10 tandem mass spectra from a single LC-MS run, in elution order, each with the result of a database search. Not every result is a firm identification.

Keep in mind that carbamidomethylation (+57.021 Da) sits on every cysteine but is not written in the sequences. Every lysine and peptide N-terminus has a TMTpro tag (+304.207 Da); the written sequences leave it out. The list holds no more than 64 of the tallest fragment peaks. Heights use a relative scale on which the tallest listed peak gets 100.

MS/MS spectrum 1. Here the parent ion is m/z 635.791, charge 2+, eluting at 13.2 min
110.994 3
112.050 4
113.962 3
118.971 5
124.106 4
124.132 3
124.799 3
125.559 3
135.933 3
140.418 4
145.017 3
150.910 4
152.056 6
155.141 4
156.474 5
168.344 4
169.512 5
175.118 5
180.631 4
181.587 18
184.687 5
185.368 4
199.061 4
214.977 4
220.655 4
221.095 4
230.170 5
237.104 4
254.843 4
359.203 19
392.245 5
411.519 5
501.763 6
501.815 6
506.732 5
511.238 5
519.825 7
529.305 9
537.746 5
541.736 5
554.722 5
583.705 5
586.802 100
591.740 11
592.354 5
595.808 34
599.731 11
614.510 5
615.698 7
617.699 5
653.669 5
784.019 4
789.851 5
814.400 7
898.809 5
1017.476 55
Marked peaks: 175.12: y1 +R, 359.20: y3 +PS, 392.25: b1 +S, 529.31: b2 +H, 814.40: b5-H3PO4, 586.80: p-H3PO4 2+
Best hit: SHSES[+79.9663]PSR, 80% / SHS[+79.9663]ESPSR, 10%
These differ only in where the modification sits.
Protein match: Adenomatous polyposis coli protein (Apc, Q61315) | Species: Mus musculus

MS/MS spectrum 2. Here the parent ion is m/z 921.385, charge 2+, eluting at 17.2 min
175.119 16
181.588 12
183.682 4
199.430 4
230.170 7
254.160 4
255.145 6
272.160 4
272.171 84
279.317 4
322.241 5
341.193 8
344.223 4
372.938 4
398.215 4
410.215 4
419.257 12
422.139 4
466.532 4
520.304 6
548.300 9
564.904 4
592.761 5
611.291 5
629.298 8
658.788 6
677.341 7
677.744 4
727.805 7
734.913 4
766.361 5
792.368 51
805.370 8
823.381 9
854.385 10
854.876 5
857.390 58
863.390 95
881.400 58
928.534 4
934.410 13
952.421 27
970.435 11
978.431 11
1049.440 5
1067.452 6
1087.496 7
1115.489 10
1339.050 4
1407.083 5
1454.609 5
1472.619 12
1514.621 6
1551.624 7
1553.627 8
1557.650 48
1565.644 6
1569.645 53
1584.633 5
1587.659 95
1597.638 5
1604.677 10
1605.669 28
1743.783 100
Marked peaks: 175.12: y1 +R, 272.17: y2 +P, 419.26: b1 +N, 548.30: b2 +E, 677.34: b3 +E, 792.37: b4 +D, 978.43: b6 +EG, 1115.49: b7 +H, 658.79: b9 2+ +SN, 254.16: y2-H2O, 255.15: y2-NH3, 341.19: y3-H3PO4, 422.14: y3-NH3, 629.30: y6-H3PO4, 766.36: y7-H3PO4, 823.38: y8-H3PO4, 952.42: y9-H3PO4, 1067.45: y10-H3PO4, 592.76: b8-H2O 2+, 1472.62: b11-H3PO4, 520.30: a2, 1087.50: a7
Best hit: NEEDEGHSNSS[+79.9663]PR, 98%
Modified residues: phosphorylation on S11 | Elemental formula: C63[13C]7H110N21[15N]2O33P | Cleavages seen: 9 of 12 | Protein match: Heterogeneous nuclear ribonucleoprotein D0 (Hnrnpd, Q60668) | Species: Mus musculus

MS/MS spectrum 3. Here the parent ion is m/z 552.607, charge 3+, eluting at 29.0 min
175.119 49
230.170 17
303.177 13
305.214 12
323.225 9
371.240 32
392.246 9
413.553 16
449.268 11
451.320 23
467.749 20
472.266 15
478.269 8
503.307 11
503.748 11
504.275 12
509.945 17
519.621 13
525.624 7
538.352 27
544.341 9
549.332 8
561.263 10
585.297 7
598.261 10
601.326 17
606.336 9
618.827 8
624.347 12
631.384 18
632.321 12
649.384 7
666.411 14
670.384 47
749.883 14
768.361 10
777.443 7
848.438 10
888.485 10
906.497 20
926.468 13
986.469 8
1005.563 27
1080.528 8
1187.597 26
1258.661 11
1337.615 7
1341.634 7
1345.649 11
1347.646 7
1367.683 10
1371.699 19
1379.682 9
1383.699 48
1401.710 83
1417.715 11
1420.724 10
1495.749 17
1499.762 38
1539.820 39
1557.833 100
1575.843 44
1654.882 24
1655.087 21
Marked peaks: 175.12: y1 +R, 371.24: y3 +PV, 598.26: y10 2+, 467.75: b5 2+, 624.35: y6-H3PO4, 1187.60: b8-H3PO4, 1383.70: b10-H3PO4, 305.21: intact tag
Best hit: RNTEEPSS[+79.9663]PVR, 65% / RNTEEPS[+79.9663]SPVR, 20%
These differ only in where the modification sits.
Protein match: Zinc finger CCCH domain-containing protein 13 (Zc3h13, E9Q784) | Species: Mus musculus

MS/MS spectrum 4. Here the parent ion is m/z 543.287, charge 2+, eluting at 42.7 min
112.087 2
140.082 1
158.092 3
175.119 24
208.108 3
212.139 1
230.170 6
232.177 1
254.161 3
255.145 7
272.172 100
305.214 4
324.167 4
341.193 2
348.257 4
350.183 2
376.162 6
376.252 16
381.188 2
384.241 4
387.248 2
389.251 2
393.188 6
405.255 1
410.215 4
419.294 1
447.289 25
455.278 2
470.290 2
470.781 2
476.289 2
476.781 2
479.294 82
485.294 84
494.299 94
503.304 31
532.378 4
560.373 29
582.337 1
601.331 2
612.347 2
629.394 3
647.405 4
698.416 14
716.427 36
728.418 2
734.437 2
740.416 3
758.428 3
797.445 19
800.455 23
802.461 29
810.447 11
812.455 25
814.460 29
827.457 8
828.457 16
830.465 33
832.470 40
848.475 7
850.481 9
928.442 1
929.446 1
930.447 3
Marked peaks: 175.12: y1 +R, 272.17: y2 +P, 376.25: b1 +A, 447.29: b2 +A, 560.37: b3 +L, 647.41: b4 +S, 158.09: y1-NH3, 254.16: y2-H2O, 255.15: y2-NH3, 341.19: y3-H3PO4, 612.35: y6-H3PO4, 629.39: b4-H2O, 716.43: b5-H3PO4, 348.26: a1, 419.29: a2, 532.38: a3, 494.30: p-H3PO4 2+, 112.09: imm R-NH3, 305.21: intact tag
Best hit: AALSS[+79.9663]PR, 99%
Modified residues: phosphorylation on S5 | Elemental formula: C37[13C]7H78N11[15N]2O16P | Cleavages seen: 6 of 6 | Protein match: Integrator complex subunit 3 (Ints3, Q7TPD0) | Species: Mus musculus

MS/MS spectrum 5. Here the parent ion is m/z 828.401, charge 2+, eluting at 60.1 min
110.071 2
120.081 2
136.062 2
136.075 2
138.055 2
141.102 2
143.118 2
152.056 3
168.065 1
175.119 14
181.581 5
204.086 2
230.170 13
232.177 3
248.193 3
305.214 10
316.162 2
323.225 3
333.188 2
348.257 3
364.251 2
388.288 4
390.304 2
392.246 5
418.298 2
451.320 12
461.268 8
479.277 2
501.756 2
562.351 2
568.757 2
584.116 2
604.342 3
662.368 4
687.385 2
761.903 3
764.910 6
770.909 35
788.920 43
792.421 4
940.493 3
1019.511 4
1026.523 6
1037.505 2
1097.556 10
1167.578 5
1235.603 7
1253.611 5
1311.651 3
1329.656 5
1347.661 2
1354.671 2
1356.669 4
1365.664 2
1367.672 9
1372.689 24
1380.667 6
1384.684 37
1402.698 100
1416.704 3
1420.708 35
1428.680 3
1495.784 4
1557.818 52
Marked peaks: 175.12: y1 +R, 333.19: y3 +SA, 604.34: y6 +TAV, 792.42: y8 +ST, 1026.52: y10 +SF, 1097.56: y11 +A, 392.25: b1 +S, 316.16: y3-NH3, 461.27: b2-H3PO4, 364.25: a1, 120.08: imm F, 305.21: intact tag
Best hit: SS[+79.9663]ASFSTTAVSAR, 85%
Modified residues: phosphorylation on S2 | Elemental formula: C60[13C]7H112N17[15N]2O27P | Cleavages seen: 7 of 12 | Protein match: Syntaxin-binding protein 1 (Stxbp1, O08599) | Species: Mus musculus

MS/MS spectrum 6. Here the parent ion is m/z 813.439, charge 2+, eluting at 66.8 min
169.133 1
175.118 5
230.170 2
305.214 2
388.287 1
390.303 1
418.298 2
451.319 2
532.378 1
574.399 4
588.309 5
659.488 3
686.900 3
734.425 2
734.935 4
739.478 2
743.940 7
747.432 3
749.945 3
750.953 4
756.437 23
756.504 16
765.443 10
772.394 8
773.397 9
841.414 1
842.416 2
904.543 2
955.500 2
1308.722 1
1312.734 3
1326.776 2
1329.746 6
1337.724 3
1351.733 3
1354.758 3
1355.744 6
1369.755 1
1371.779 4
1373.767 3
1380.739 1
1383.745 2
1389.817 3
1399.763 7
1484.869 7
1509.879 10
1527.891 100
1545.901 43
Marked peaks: 175.12: y1 +R, 588.31: y5, 772.39: y7 +PS, 418.30: b1 +L, 574.40: b2 +R, 841.41: y8-H3PO4, 756.50: b4-H3PO4, 390.30: a1, 659.49: a3, 305.21: intact tag
Best hit: LRLS[+79.9663]PSPTSQR, 90%
Modified residues: phosphorylation on S4 | Elemental formula: C60[13C]7H118N19[15N]2O23P | Cleavages seen: 5 of 10 | Protein match: Prelamin-A/C (Lmna, P48678) | Species: Mus musculus

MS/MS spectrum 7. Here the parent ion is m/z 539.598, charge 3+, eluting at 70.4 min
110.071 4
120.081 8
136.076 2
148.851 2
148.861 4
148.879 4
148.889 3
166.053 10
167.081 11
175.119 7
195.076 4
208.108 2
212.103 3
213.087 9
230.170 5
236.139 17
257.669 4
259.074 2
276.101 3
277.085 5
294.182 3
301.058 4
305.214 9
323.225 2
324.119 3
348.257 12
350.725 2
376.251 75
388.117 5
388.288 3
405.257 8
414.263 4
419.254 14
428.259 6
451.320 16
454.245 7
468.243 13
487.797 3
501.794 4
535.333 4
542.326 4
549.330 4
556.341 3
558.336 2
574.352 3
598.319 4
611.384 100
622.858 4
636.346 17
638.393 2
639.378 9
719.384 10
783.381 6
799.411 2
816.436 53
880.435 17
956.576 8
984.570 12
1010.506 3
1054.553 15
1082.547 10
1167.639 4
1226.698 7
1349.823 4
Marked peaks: 175.12: y1 +R, 636.35: y5, 783.38: y6 +M[+15.9949], 880.44: y7 +P, 376.25: b1 +A, 719.38: y6-CH4SO, 816.44: y7-CH4SO, 542.33: b3-H3PO4, 639.38: b4-H3PO4, 348.26: a1, 120.08: imm F, 305.21: intact tag
Best hit: APS[+79.9663]PPM[+15.9949]SQVFR, 99%
Modified residues: phosphorylation on S3 and oxidation on M6 | Elemental formula: C62[13C]7H111N16[15N]2O22PS | Cleavages seen: 5 of 10 | Protein match: Eukaryotic translation initiation factor 4E transporter (Eif4enif1, Q9EST3) | Species: Mus musculus

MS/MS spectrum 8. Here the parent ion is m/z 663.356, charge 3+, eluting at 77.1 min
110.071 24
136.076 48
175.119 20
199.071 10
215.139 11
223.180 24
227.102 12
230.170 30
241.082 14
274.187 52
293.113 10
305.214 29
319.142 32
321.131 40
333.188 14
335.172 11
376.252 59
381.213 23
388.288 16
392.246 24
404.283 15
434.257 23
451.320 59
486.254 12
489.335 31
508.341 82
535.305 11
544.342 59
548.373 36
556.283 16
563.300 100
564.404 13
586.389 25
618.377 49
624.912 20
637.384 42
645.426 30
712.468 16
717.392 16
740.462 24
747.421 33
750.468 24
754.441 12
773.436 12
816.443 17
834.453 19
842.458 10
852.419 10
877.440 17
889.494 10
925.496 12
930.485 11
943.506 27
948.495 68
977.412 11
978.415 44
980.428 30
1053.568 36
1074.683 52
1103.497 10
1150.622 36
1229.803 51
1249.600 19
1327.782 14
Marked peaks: 175.12: y1 +R, 274.19: y2 +V, 717.39: y6, 376.25: b1 +A, 544.34: b3 +PA, 740.46: b5 +PV, 1053.57: y10-H3PO4, 1150.62: y11-H3PO4, 712.47: a5, 305.21: intact tag
Best hit: APAPVPPGT[+79.9663]VTQVDVR, 95%
Modified residues: phosphorylation on T9 | Elemental formula: C79[13C]7H144N21[15N]2O28P | Cleavages seen: 6 of 15 | Protein match: Epidermal growth factor receptor kinase substrate 8 (Eps8, Q08509) | Species: Mus musculus

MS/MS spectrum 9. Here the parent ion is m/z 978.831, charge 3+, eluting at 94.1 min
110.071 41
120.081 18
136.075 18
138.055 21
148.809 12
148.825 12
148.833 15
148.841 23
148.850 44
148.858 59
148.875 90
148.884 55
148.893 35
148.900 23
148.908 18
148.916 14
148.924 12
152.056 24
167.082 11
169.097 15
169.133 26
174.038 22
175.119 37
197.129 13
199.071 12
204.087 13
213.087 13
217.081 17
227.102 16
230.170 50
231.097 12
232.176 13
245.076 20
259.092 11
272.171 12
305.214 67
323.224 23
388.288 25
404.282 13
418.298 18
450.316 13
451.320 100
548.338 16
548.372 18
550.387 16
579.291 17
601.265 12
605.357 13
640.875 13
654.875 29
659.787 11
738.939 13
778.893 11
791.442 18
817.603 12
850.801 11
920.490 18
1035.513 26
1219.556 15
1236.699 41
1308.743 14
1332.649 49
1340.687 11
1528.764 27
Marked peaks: 175.12: y1 +R, 579.29: y5, 791.44: y7 +LV, 920.49: y8 +E, 1035.51: y9 +D, 1308.74: b7, 654.88: b7 2+, 1219.56: y11-H3PO4, 1332.65: y12-H3PO4, 1528.76: y14-H3PO4, 305.21: intact tag
Best hit: KEAGENAPVLS[+79.9663]DDELVSMSVR, 90%
Modified residues: phosphorylation on S11 | Elemental formula: C109[13C]14H207N28[15N]4O45PS | Cleavages seen: 6 of 20 | Protein match: Transcription factor MafK (Mafk, Q61827) | Species: Mus musculus

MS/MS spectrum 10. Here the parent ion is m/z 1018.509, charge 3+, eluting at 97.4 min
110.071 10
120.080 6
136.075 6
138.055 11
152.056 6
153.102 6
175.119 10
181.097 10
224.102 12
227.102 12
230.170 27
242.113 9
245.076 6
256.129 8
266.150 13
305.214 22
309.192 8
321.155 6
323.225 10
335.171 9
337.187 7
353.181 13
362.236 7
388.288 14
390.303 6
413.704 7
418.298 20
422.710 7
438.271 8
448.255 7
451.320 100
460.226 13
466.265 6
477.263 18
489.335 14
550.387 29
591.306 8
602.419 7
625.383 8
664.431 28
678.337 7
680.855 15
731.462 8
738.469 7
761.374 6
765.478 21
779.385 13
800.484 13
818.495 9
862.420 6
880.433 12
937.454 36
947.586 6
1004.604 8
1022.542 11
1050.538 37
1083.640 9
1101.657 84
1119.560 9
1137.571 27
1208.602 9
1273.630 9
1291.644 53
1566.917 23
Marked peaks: 451.32: y1 +K, 550.39: y2 +V, 664.43: y3 +N, 765.48: y4 +T, 362.24: b1 +G, 477.26: b2 +D, 591.31: b4 +GG, 678.34: b5 +S, 779.39: b6 +T, 880.43: b7 +T, 937.45: b8 +G, 1050.54: b9 +L, 1137.57: b10 +S, 1208.60: b11 +A, 947.59: y6-H3PO4, 1004.60: y7-H3PO4, 1101.66: y8-H3PO4, 1566.92: y13-H3PO4, 761.37: b6-H2O, 862.42: b7-H2O, 1119.56: b10-H2O, 1291.64: b12-H3PO4, 1022.54: a9, 256.13: int(PAS), 266.15: int(PPA), 353.18: int(PPAS), 466.27: int(PPASL), 305.21: intact tag
Best hit: GDGGSTTGLSAT[+79.9663]PPASLPGS[+79.9663]LTNVK, 90% / GDGGSTTGLSATPPAS[+79.9663]LPGS[+79.9663]LTNVK, 5%
These differ only in where the modification sits.
Modified residues: phosphorylation on T12 and phosphorylation on S20 | Elemental formula: C112[13C]14H213N29[15N]4O49P2 | Cleavages seen: 14 of 24 | Protein match: Serine/threonine-protein kinase B-raf (Braf, P28028) | Species: Mus musculus

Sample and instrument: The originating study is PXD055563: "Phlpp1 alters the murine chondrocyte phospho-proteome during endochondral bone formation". Organism of origin: Mus musculus. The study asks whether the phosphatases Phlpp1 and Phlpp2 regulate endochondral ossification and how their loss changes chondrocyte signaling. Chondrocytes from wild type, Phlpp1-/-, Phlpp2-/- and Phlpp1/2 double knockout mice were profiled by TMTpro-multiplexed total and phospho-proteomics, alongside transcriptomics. Sample conditions: material: chondrocytes; extract: phosphopeptide enriched (Fe-NTA); fraction: 05. The proteins had been digested by trypsin. The mass spectrometer was Orbitrap Fusion Lumos.